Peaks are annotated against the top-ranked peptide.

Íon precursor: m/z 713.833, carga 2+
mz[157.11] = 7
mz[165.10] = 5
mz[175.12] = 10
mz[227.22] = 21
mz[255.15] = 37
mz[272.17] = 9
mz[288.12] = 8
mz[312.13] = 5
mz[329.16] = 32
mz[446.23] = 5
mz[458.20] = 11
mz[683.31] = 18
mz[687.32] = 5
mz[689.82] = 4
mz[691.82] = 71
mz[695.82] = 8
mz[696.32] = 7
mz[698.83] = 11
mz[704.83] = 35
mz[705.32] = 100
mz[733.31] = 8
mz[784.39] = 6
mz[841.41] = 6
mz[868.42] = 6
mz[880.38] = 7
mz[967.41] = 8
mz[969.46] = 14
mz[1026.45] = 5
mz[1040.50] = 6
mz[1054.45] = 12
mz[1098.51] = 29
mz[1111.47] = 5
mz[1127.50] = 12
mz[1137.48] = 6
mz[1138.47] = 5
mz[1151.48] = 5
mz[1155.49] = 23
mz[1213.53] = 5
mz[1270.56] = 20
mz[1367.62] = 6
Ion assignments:
ion	m/z
y1-H2O	157.11
y1	175.12
y2-NH3	255.15
y2	272.17
b3-NH3	312.13
b3	329.16
b4	458.20
prec-H2O++	704.83
prec-NH3++	705.32
b7	733.31
y8	868.42
b8	880.38
b9	967.41
y9	969.46
a10	1026.45
b10	1054.45
y10	1098.51
a11	1127.50
b11-H2O	1137.48
b11-NH3	1138.47
b11	1155.49
y11	1213.53
y12	1270.56
Candidate: RGN(+0.98)ETSSFSSTPR (almost certain, 99%)
Chemical formula: C57H91N19O24 | Explained intensity: 67% | Bonds covered: 11 of 12

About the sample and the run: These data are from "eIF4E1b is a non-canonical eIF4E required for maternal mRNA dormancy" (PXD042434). The sample was prepared from Danio rerio. Proteins were proteolysed with trypsin. These are HCD spectra.